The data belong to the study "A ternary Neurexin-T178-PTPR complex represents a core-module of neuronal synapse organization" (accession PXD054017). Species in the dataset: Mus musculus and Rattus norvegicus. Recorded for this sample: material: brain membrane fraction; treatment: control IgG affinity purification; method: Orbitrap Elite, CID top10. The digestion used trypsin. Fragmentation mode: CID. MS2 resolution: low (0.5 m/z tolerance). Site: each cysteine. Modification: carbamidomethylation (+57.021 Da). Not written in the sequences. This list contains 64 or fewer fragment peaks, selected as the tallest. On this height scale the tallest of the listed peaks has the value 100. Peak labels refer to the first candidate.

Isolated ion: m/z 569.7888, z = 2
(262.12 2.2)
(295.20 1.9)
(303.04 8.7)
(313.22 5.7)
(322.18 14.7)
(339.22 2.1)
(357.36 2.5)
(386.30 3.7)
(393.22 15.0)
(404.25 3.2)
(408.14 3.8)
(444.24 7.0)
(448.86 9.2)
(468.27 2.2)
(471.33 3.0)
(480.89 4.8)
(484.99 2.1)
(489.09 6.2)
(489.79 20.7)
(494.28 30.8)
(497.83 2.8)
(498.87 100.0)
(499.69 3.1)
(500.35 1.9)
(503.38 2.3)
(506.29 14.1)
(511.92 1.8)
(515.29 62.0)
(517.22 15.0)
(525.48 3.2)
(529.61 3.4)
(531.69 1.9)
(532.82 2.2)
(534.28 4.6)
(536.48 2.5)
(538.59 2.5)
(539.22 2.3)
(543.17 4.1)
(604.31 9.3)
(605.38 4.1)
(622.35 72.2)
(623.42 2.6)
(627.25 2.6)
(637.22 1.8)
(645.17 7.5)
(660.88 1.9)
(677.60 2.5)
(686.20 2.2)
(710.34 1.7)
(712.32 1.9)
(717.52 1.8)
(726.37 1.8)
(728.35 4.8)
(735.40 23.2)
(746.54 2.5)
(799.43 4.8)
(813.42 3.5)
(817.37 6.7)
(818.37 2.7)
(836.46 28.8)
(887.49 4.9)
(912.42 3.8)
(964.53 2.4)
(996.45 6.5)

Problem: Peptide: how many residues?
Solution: It contains 10 residues.

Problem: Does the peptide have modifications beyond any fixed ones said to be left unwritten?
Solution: Modifications to report: none.

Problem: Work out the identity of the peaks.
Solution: 322.18 = y2, 393.22 = y3, 494.28 = y4, 622.35 = y5, 735.40 = y6, 836.46 = y7, 996.45 = y8, 498.87 = y8++, 534.28 = y9++, 303.04 = b3, 404.25 = b4, 517.22 = b5, 817.37 = b8, 964.53 = b9, 604.31 = y5-H2O, 489.79 = y8-H2O++, 627.25 = b6-H2O, 728.35 = b7-H2O, 799.43 = b8-H2O, 623.42 = y5 isotope

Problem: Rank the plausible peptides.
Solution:
1. AACTIQTAFR, 99%

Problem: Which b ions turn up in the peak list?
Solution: b3, b4, b5, b8 and b9.

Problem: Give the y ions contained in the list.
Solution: y2, y3, y4, y5, y6, y7, y8 and y9.

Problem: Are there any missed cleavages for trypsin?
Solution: The peptide contains none.